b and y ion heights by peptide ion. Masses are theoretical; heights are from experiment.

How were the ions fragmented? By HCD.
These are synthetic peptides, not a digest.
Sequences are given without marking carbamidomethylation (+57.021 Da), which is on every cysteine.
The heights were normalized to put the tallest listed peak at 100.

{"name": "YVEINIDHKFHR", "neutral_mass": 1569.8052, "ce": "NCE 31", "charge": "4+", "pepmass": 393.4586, "peaks": [[175.119,58,"y1"],[242.138,5,"y5+++"],[263.139,46,"b2"],[294.174,8,"y4++"],[312.178,39,"y2"],[356.190,47,"y8+++"],[362.704,100,"y5++"],[392.182,35,"b3"],[420.217,54,"y6++"],[459.246,79,"y3"],[476.759,34,"y7++"],[533.781,75,"y8++"],[587.341,54,"y4"],[590.323,34,"y9++"],[654.844,18,"y10++"],[724.400,29,"y5"],[839.427,26,"y6"],[952.511,5,"y7"],[1066.554,3,"y8"]]}

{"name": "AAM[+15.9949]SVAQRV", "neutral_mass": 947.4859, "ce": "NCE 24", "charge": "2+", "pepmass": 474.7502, "peaks": [[143.081,10,"b2"],[274.187,8,"y2"],[290.117,23,"b3"],[377.149,9,"b4"],[402.246,14,"y3"],[403.713,68,"y7++"],[416.211,11,"b8++"],[439.232,14,"y8++"],[473.283,100,"y4"],[476.217,13,"b5"],[547.254,4,"b6"],[572.352,25,"y5"],[659.383,83,"y6"],[675.313,2,"b7"],[806.419,19,"y7"]]}

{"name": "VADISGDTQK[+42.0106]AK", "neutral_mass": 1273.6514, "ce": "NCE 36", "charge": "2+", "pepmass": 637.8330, "peaks": [[147.113,5,"y1"],[171.113,35,"b2"],[218.150,6,"y2"],[286.140,100,"b3"],[388.255,29,"y3"],[399.224,2,"b4"],[486.256,2,"b5"],[516.314,7,"y4"],[617.362,27,"y5"],[732.389,7,"y6"],[789.410,35,"y7"],[876.442,88,"y8"],[887.411,2,"b9"],[989.526,12,"y9"],[1104.553,17,"y10"],[1175.590,7,"y11"]]}

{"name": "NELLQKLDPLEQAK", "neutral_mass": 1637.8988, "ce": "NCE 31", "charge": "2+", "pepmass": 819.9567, "peaks": [[147.113,8,"y1"],[218.150,10,"y2"],[346.208,14,"y3"],[475.251,12,"y4"],[521.301,1,"y9++"],[585.330,2,"y10++"],[588.335,4,"y5"],[641.872,3,"y11++"],[685.388,100,"y6"],[726.414,8,"b6"],[762.935,12,"y13++"],[800.415,49,"y7"],[839.499,5,"b7"],[913.499,53,"y8"],[954.525,8,"b8"],[1041.594,2,"y9"],[1051.578,2,"b9"],[1164.662,2,"b10"],[1293.705,2,"b11"]]}

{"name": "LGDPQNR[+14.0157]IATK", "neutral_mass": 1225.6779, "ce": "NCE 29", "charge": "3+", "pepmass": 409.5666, "peaks": [[147.113,6,"y1"],[171.113,5,"b2"],[248.160,7,"y2"],[286.140,3,"b3"],[319.198,3,"y3"],[422.754,3,"y7++"],[432.282,1,"y4"],[471.280,100,"y8++"],[528.793,7,"y9++"],[557.304,29,"y10++"],[602.398,1,"y5"],[716.441,5,"y6"],[844.500,4,"y7"],[941.553,3,"y8"]]}

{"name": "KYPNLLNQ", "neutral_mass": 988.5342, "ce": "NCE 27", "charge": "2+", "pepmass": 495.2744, "peaks": [[147.076,94,"y1"],[261.119,100,"y2"],[292.166,39,"b2"],[308.676,7,"b5++"],[365.218,8,"b6++"],[503.261,29,"b4"],[601.330,16,"y5"],[616.345,95,"b5"],[698.383,33,"y6"],[729.429,86,"b6"],[843.472,52,"b7"]]}

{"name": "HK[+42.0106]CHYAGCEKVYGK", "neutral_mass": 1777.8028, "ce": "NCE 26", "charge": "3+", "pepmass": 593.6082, "peaks": [[147.113,11,"y1"],[204.134,19,"y2"],[303.134,58,"b4++"],[308.172,13,"b2"],[367.198,18,"y3"],[384.666,100,"b5++"],[420.185,85,"b6++"],[587.782,24,"y10++"],[605.261,59,"b4"],[656.311,15,"y11++"],[657.279,24,"b10++"],[706.814,20,"b11++"],[736.326,70,"y12++"],[788.345,52,"b12++"],[821.379,56,"y13++"],[940.456,98,"y8"],[1011.493,71,"y9"]]}

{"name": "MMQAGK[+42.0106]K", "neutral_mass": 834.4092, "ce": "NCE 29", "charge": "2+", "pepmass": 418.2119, "peaks": [[147.113,100,"y1"],[263.088,20,"b2"],[317.218,88,"y2"],[374.240,49,"y3"],[445.277,72,"y4"],[573.336,58,"y5"],[704.376,61,"y6"]]}

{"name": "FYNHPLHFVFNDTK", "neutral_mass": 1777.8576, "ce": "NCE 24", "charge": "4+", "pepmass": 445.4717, "peaks": [[147.113,18,"y1"],[248.160,100,"y2"],[281.624,12,"b4++"],[303.817,7,"b7+++"],[311.139,7,"b2"],[312.653,4,"y5++"],[352.840,7,"b8+++"],[363.187,8,"y3"],[406.549,6,"y10+++"],[435.721,7,"y7++"],[452.235,9,"y11+++"],[455.222,77,"b7++"],[472.900,5,"b11+++"],[477.230,20,"y4"],[490.249,25,"y12+++"],[504.251,9,"y8++"],[511.242,8,"b12+++"],[528.756,48,"b8++"],[544.604,86,"y13+++"],[562.241,7,"b4"],[578.290,23,"b9++"],[609.319,38,"y10++"],[624.299,80,"y5"],[651.825,17,"b10++"],[677.849,11,"y11++"],[708.846,12,"b11++"],[723.367,17,"y6"],[766.359,4,"b12++"],[772.378,4,"b6"],[870.436,9,"y7"],[909.437,12,"b7"]]}

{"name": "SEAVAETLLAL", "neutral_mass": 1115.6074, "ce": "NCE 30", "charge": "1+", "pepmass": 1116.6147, "peaks": [[217.082,18,"b2"],[288.119,100,"b3"],[387.187,66,"b4"],[458.225,32,"b5"],[587.267,29,"b6"],[688.315,46,"b7"],[801.399,51,"b8"],[914.483,15,"b9"]]}